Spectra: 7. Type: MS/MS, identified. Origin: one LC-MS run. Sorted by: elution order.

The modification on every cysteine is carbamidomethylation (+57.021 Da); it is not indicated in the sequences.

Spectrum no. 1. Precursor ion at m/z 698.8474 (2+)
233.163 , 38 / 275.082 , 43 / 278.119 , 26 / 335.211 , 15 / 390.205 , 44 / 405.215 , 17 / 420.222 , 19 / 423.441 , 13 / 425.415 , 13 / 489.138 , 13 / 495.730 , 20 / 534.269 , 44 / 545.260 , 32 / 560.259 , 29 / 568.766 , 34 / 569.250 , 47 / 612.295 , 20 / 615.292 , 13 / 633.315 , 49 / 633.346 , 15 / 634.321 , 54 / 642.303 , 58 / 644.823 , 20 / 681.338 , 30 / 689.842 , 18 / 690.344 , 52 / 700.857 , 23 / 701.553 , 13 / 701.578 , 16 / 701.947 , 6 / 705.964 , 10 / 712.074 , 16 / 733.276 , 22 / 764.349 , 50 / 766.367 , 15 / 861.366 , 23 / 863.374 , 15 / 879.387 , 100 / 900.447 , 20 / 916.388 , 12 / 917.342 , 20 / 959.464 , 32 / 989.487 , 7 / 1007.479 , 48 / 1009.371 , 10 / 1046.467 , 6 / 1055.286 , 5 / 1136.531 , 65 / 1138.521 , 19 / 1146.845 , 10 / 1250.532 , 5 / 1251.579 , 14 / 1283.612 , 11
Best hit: IFEKDTENCIK (confidence 0.90)
Backbone bonds with an ion: 8 of 10
Precursor neutral mass: 1395.680 Da
Order not fixed by the main ion series: T6-E7, I10-K11
Peak identities:
- 879.387: y7
- 1136.531: y9
- 642.303: y10²⁺
- 764.349: y6
- 633.315: b5
- 1007.479: y8
- 569.250: b9²⁺
- 390.205: b3
- 534.269: y4
- 275.082: int. NC
- 233.163: a2
- 568.766: y9²⁺
- 959.464: b8-H2O
- 560.259: y9-NH3²⁺
- 861.366: y7-H2O
- 495.730: y8-NH3²⁺
- 420.222: y3
- 689.842: precursor-H2O²⁺
- 405.215: int. FEK
- 1283.612: y10
- 989.487: y8-H2O

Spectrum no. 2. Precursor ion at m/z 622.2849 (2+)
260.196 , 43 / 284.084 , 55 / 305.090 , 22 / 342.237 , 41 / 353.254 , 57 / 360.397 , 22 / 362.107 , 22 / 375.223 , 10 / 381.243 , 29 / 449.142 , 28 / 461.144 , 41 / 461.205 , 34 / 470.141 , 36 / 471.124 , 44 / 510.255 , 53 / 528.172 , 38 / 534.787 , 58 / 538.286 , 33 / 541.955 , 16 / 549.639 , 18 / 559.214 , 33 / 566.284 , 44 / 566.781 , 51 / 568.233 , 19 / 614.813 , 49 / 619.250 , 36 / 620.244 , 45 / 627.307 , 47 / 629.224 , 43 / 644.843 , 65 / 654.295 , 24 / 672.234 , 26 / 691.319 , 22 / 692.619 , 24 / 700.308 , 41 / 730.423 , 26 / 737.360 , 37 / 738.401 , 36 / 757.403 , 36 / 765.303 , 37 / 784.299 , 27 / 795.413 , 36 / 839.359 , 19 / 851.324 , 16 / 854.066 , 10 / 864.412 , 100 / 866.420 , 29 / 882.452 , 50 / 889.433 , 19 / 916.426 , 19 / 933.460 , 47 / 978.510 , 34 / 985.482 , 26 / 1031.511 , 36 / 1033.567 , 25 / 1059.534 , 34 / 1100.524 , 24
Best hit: SGGCSGLSYDLK (confidence 0.99)
Backbone bonds with an ion: 7 of 11
Precursor neutral mass: 1242.555 Da
Order not fixed by the main ion series: S1-C4, L11-K12
Peak identities:
- 882.452: y8
- 260.196: y2
- 619.250: b7
- 795.413: y7
- 738.401: y6
- 538.286: y4
- 449.142: b5
- 362.107: b4
- 851.324: b9-H2O
- 375.223: y3

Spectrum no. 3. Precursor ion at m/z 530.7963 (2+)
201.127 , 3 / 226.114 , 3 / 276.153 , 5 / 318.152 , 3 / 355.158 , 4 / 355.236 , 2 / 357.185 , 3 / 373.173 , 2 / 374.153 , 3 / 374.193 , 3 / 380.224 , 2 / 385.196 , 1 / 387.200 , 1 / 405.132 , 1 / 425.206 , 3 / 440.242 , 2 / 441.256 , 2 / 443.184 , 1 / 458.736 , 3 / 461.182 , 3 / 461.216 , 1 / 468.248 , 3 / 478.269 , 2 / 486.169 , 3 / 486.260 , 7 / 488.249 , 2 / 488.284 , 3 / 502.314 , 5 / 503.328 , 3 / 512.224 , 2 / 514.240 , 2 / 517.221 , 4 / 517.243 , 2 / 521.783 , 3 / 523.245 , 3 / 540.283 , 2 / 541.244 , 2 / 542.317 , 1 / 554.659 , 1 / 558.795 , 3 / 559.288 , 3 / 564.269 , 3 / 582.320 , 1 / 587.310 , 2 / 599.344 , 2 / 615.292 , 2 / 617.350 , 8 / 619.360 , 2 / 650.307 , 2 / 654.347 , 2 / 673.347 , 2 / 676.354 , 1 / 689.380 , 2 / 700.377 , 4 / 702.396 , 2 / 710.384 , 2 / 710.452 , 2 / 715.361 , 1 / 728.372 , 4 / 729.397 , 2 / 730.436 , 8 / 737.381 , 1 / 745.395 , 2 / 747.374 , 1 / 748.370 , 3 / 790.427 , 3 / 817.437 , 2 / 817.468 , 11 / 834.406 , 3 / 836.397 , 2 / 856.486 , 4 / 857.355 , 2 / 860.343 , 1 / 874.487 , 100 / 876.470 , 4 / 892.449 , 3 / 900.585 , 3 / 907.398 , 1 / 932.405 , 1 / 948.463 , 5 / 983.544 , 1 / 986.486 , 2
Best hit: SVGSIDIIEK (confidence 0.99)
Backbone bonds with an ion: 5 of 9
Precursor neutral mass: 1059.578 Da
Order not fixed by the main ion series: S1-V2, D6-I8, E9-K10
Peak identities:
- 874.487: y8
- 817.468: y7
- 730.436: y6
- 617.350: y5
- 276.153: y2
- 856.486: y8-H2O
- 373.173: int. GSID
- 599.344: y5-H2O
- 654.347: b7-H2O

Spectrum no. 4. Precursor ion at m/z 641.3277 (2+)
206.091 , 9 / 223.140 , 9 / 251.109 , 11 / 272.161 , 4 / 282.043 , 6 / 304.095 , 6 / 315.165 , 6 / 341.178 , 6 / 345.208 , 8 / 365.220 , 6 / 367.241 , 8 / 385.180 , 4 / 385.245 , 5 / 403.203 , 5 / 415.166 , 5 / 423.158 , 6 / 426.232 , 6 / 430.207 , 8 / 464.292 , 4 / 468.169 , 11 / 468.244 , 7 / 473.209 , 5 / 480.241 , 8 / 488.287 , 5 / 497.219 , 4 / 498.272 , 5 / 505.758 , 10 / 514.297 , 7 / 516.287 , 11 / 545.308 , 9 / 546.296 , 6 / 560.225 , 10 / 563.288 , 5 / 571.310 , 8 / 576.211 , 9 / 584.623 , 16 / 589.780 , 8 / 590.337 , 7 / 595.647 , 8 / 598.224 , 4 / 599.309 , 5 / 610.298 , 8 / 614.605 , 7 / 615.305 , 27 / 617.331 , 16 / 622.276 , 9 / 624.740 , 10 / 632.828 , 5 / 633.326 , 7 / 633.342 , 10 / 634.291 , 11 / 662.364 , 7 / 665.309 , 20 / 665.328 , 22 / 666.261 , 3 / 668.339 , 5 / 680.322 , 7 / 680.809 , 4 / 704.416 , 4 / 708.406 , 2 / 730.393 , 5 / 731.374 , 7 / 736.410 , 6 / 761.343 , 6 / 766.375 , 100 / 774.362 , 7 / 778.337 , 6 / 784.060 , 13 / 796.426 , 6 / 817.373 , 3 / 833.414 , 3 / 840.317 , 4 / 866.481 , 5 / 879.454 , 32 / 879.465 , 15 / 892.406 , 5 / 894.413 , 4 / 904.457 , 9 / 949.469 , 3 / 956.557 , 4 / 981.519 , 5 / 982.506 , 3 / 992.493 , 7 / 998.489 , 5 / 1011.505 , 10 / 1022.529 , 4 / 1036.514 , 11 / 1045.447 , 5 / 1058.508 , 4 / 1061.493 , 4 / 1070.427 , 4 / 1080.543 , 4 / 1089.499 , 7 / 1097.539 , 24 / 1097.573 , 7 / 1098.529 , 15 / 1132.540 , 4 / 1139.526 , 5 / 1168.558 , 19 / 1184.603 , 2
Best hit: LASMITGQFEGK (confidence 0.99)
Backbone bonds with an ion: 8 of 11
Precursor neutral mass: 1280.641 Da
Order not fixed by the main ion series: G7-Q8, E10-K12
Peak identities:
- 766.375: y7
- 879.454: y8
- 1097.539: y10
- 665.328: y6
- 1168.558: y11
- 617.331: b6
- 516.287: b5
- 505.758: y9²⁺
- 480.241: y4
- 633.326: precursor-NH3²⁺ 13C
- 992.493: y9-H2O
- 315.165: y3-H2O
- 403.203: b4
- 498.272: b5-H2O
- 632.828: precursor-NH3²⁺
- 272.161: b3
- 1061.493: b10-NH3
- 949.469: b9

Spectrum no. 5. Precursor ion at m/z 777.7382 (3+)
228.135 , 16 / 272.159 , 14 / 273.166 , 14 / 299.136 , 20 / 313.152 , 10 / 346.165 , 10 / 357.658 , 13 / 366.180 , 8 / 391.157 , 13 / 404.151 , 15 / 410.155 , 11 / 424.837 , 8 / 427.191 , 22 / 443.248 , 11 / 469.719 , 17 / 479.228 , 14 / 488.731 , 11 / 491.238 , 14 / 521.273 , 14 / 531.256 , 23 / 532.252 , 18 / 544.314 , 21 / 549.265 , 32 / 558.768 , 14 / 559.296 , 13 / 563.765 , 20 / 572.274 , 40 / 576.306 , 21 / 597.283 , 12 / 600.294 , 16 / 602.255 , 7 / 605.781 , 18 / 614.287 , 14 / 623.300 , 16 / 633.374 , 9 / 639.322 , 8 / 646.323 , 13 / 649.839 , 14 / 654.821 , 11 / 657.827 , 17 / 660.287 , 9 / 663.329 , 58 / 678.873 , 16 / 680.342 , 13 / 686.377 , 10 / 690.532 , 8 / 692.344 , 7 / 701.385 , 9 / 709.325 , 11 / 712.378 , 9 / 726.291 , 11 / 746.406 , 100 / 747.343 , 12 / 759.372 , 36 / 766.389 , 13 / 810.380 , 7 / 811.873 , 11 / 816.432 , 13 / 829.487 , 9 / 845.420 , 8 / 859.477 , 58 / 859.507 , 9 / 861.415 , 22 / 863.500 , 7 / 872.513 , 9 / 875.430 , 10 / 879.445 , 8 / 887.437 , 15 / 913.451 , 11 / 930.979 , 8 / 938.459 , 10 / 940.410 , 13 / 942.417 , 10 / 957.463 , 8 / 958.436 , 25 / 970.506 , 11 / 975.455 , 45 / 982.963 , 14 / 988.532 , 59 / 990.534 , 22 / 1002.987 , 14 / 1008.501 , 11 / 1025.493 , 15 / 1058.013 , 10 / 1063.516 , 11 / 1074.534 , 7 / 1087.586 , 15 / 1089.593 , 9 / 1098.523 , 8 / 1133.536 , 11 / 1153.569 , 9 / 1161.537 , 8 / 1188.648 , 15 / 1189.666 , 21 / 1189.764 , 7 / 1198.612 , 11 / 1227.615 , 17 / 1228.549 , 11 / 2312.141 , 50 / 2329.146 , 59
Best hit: IGTYNPNTNPATVELNLDSAVK (confidence 0.90)
Backbone bonds with an ion: 10 of 21
Precursor neutral mass: 2330.193 Da
Order not fixed by the main ion series: I1-T3, Y4-N5, N7-T8, P10-A11, N16-K22
Peak identities:
- 746.406: y7
- 988.532: y9
- 859.477: y8
- 975.455: b9
- 549.265: b5
- 958.436: b9-NH3
- 531.256: b5-H2O
- 427.191: int. NPNT
- 861.415: b8
- 544.314: y10²⁺
- 678.873: y13²⁺
- 1188.648: y11
- 1087.586: y10
- 272.159: b3
- 521.273: a5
- 646.323: b6
- 443.248: int. TVEL
- 970.506: y9-H2O
- 313.152: int. PNT

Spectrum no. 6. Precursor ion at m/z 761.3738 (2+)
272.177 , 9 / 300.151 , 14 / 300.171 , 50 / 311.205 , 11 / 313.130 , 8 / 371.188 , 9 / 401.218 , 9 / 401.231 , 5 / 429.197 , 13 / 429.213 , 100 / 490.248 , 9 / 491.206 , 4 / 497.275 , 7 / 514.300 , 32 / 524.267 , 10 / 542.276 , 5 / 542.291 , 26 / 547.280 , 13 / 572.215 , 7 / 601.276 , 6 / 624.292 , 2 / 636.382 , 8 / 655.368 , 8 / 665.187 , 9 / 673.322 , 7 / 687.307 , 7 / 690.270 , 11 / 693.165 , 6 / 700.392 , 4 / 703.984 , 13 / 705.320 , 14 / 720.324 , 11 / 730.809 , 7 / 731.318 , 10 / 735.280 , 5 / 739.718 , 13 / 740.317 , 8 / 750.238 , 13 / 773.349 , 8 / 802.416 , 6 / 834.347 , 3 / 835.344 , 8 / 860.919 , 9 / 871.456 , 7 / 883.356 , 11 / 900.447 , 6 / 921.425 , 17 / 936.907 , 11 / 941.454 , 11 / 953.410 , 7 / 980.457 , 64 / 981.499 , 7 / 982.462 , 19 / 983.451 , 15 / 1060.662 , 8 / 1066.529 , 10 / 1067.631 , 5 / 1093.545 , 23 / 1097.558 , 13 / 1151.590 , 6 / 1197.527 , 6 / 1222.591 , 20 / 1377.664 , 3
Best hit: LWEIPYTEEDVK (confidence 0.90)
Backbone bonds with an ion: 5 of 11
Precursor neutral mass: 1520.733 Da
Order not fixed by the main ion series: L1-W2, P5-Y6, T7-E8, E9-K12
Peak identities:
- 429.213: b3
- 980.457: y8
- 300.171: b2
- 542.291: b4
- 1093.545: y9
- 1222.591: y10
- 547.280: y9²⁺
- 272.177: a2
- 401.218: a3
- 490.248: y4
- 802.416: b6
- 601.276: y5-H2O
- 735.280: int. PYTEED

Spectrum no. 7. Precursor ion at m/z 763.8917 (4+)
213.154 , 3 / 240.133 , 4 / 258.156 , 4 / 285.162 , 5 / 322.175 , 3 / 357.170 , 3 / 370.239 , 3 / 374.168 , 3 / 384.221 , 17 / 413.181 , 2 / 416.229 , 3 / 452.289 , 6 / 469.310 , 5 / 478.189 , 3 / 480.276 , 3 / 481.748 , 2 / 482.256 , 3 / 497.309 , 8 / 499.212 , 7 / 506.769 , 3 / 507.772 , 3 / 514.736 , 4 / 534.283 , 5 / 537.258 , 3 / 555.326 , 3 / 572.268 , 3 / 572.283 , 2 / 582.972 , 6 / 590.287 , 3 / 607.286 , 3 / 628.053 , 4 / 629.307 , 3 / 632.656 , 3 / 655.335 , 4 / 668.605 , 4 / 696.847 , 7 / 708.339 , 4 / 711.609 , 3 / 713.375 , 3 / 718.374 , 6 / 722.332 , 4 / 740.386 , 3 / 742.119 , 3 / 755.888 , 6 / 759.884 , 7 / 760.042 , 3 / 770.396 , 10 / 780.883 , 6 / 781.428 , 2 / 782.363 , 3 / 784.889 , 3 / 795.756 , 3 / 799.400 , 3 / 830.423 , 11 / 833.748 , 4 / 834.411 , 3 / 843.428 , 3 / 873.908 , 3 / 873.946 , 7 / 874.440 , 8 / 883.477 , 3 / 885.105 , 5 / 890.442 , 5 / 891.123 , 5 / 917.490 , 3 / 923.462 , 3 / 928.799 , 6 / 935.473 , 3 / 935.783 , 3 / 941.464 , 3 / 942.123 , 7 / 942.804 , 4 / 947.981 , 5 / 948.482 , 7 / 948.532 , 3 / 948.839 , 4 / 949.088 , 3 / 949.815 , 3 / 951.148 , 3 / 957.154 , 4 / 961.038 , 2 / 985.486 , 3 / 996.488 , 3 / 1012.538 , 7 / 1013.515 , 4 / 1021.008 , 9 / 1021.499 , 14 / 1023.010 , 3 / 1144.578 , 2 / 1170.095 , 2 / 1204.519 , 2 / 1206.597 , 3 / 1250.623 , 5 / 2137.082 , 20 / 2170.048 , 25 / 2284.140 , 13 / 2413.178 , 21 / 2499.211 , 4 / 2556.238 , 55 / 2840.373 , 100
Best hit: VIGNLGSEIEFFSVDEKLDEIKEEQGK (confidence 0.99)
Backbone bonds with an ion: 14 of 26
Precursor neutral mass: 3051.538 Da
Order not fixed by the main ion series: V1-I2, G3-N4, D15-E20, E23-K27
Peak identities:
- 2840.373: y25
- 2556.238: y22
- 2170.048: y18
- 384.221: b4
- 830.423: y14²⁺
- 770.396: b8
- 1021.008: y17²⁺
- 497.309: b5
- 873.946: y15²⁺
- 1012.538: b10
- 718.374: y6
- 582.972: y15³⁺
- 780.883: y13²⁺
- 890.442: y23³⁺
- 469.310: a5
- 2499.211: y21
- 833.748: y21³⁺
- 240.133: y6³⁺
- 480.276: b5-NH3
- 416.229: y7²⁺
- 590.287: y5
- 883.477: b9
- 572.268: y5-H2O
- 1206.597: y20²⁺

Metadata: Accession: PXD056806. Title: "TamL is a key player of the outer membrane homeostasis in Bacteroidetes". organism=Flavobacterium johnsoniae. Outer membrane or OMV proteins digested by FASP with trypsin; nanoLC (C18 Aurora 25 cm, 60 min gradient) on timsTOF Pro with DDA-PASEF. Experimental condition: medium: CYE medium. Proteins were proteolysed with trypsin. Acquisition was done on timsTOF Pro.